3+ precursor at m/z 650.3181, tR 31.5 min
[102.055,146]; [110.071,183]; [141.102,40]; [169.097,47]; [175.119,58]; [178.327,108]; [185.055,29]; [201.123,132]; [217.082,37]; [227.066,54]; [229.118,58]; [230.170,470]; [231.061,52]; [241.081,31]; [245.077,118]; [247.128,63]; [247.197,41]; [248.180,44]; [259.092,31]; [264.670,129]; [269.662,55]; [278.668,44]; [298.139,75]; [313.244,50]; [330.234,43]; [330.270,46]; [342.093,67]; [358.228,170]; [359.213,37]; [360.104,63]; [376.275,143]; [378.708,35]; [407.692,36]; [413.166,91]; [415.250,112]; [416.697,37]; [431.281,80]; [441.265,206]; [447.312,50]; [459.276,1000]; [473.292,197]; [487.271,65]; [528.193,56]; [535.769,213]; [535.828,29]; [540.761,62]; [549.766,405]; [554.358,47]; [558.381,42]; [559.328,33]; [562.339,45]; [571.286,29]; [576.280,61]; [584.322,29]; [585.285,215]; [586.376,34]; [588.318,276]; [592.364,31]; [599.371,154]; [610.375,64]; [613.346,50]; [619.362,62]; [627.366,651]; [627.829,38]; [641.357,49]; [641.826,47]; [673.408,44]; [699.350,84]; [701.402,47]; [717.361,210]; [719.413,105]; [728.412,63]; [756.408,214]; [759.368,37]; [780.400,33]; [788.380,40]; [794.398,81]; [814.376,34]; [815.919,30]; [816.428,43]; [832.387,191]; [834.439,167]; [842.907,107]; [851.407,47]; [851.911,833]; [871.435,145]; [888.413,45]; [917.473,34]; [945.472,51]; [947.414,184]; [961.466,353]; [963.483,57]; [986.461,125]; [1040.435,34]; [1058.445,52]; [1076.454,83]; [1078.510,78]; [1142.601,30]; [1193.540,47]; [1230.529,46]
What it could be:
- [+229.1629]-GATPAEDDEDK[+229.1629]DID | 99%
Theoretical neutral mass: 1947.9315 Da; Mass error: +0.5 ppm; Explained intensity: 55%; Cleavages seen: 10 of 13; Protein: Elongation factor 1-delta (Eef1d, P57776); Species: Mus musculus; Cleavage: one end was not made by the enzyme; Residues the ladder does not order: G1-A2, P4-A5, I13-D14
Explained peaks:
b3: 459.276
b12^2+: 851.911
b5: 627.366
intact tag: 230.170
DK[+229.1629]D internal: 588.318
b6: 756.408
DEDK[+229.1629] internal: 717.361
b3-H2O: 441.265
b2: 358.228
y5: 834.439
a5: 599.371
immonium E: 102.055
b7: 871.435
b8: 986.461
b12-H2O^2+: 842.907
y4: 719.413
PAED internal: 413.166
b11^2+: 794.398
a3: 431.281
y7: 1078.510
PAE internal: 298.139
EDD-H2O internal: 342.093
a6: 728.412
y2: 247.128
EDD internal: 360.104
y2-H2O: 229.118
y6: 963.483
PAEDD internal: 528.193
y6-H2O: 945.472
y8: 1193.540
y4-H2O: 701.402
b10: 1230.529
a2: 330.234
y5-H2O: 816.428
K[+229.1629]DI internal: 586.376

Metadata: Organism(s): Mus musculus. The sample: strain: C57BL/6J; material: quadriceps muscle; extract: TiO2 phosphopeptide enrichment (acetyl-lysine flow-through); sex: male; mixed groups: young, aged, aged + Corylin, pooled reference. Digestion: trypsin. Instrument of acquisition: Orbitrap Fusion Lumos.